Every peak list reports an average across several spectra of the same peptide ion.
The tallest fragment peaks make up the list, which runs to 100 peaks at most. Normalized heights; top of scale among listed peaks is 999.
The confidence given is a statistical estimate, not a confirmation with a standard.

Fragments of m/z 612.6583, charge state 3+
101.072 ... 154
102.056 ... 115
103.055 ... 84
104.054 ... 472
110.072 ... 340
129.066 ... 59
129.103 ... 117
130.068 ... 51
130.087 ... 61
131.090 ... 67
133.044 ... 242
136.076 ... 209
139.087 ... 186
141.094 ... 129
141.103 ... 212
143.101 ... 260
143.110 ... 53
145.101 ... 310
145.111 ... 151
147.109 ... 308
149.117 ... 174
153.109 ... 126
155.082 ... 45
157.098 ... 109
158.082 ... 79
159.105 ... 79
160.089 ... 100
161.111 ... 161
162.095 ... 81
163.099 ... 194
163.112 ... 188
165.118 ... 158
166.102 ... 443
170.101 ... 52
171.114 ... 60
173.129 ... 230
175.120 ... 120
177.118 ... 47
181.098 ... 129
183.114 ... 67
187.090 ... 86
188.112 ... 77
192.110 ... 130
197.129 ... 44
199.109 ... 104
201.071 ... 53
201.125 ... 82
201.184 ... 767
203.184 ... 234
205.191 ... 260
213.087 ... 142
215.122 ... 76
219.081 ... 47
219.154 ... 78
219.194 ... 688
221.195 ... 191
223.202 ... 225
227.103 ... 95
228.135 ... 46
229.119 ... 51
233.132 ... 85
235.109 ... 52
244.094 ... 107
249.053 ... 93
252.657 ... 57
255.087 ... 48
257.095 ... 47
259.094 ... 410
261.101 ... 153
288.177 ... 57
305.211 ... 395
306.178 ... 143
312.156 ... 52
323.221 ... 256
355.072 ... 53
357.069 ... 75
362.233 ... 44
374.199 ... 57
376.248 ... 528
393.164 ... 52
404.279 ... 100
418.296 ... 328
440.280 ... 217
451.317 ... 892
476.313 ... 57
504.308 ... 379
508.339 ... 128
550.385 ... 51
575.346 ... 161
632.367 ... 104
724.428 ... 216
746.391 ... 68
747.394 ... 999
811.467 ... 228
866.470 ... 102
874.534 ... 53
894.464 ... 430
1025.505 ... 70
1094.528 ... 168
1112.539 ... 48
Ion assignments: y1 +K(itraq8) = 451.32; y2^2 +C(cam) = 306.18; y3 +L = 724.43; y4 +S = 811.47; b1 +(itraq8)-A = 376.25; b2 +Q = 504.31; b3 +A = 575.35; b4 +G = 632.37; b5 +D = 747.39; b6 +F = 894.46; b7 +M = 1025.51; b8 +S = 1112.54; b8-H2O = 1094.53; a2 = 476.31; a6 = 866.47; internal-AGD = 244.09; immonium Q = 101.07; immonium M = 104.05; immonium C(cam) = 133.04; intact tag = 305.21
Likeliest peptide: (itraq8)-AQAGDFMSLC(cam)K(itraq8)
How sure: 0.99
Mods: an iTRAQ 8-plex tag on the N-terminus, carbamidomethylation on C10 and an iTRAQ 8-plex tag on K11
Monoisotopic mass: 1834.9531 Da
Explained intensity: 34%
Bonds covered: 10 of 10
Source protein: Uroporphyrinogen decarboxylase (hemE, P29680)
Taxon: Escherichia coli
Order not shown by the fragments: none

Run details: Species sampled: Escherichia coli. Fragmentation method: HCD.